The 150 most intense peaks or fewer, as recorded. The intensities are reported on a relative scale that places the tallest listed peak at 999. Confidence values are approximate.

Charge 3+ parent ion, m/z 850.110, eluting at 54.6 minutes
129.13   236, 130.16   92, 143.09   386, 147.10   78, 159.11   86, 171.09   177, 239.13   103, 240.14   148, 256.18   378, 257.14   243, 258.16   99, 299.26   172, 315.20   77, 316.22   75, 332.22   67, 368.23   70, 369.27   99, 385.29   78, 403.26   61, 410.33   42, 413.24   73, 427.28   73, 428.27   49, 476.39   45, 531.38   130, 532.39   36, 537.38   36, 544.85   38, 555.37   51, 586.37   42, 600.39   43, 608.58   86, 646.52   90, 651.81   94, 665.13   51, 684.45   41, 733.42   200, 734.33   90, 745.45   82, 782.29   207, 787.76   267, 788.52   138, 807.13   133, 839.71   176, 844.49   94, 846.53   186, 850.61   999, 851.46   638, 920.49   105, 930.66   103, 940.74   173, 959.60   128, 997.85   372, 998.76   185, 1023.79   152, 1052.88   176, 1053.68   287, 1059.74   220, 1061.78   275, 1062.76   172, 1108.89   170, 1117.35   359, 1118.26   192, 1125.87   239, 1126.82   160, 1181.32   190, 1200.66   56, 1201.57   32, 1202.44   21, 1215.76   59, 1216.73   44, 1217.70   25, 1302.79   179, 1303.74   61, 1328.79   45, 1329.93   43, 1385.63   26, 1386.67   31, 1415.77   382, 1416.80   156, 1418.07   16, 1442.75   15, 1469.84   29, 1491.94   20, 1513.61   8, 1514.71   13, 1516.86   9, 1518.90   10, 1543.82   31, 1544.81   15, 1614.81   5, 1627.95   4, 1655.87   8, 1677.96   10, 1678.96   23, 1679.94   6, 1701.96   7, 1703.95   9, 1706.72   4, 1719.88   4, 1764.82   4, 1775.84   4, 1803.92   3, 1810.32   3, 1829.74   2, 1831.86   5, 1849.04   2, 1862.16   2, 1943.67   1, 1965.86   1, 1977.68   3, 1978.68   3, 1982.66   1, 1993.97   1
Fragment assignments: [(147.10, "y1 +K"), (403.26, "y3 +QQ"), (531.38, "y4 +K"), (646.52, "y5 +D"), (733.42, "y6 +S"), (846.53, "y7 +L"), (959.60, "y8 +L"), (1215.76, "y10 +KQ"), (608.58, "y10²⁺"), (1328.79, "y11 +L"), (665.13, "y11²⁺"), (1491.94, "y12 +Y"), (1677.96, "y13 +W"), (839.71, "y13²⁺"), (940.74, "y15²⁺ +SD"), (1993.97, "y16 +N"), (997.85, "y16²⁺"), (1061.78, "y17²⁺ +Q"), (1125.87, "y18²⁺ +Q"), (171.09, "b2 +GL"), (299.26, "b3 +Q"), (427.28, "b4 +Q"), (555.37, "b5 +Q"), (129.13, "y1-H2O"), (385.29, "y3-H2O"), (410.33, "b4-NH3"), (537.38, "b5-H2O"), (143.09, "a2"), (844.49, "precursor-H2O³⁺"), (159.11, "imm(W)"), (532.39, "y4 iso1"), (734.33, "y6 iso1"), (1216.73, "y10 iso1"), (1329.93, "y11 iso1")]
Assignment: GLQQQNSDWYLKQLLSDKQQK
Confidence in the match: secure, 99%
Chemical formula: C112H178N32O36
Intensity explained: 33%
Bond coverage: 16 of 20
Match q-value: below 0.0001
Protein match: Ras GTPase-activating-like protein IQGAP1 (IQGAP1, P46940)
Measured neutral mass: 2547.308 Da
Stretches of unproven order: G1-L2, S7-D8, K12-Q13

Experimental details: organism=Homo sapiens. Experimental condition: strain: HEK; material: cell lysate; extract: GFP-Trap immunoprecipitation, on-bead trypsin/LysC digest; time: 2 days after transfection. The protease used was trypsin. Instrument and fragmentation method: Orbitrap Fusion, HCD. Expect fragment mass errors of up to 0.5 m/z.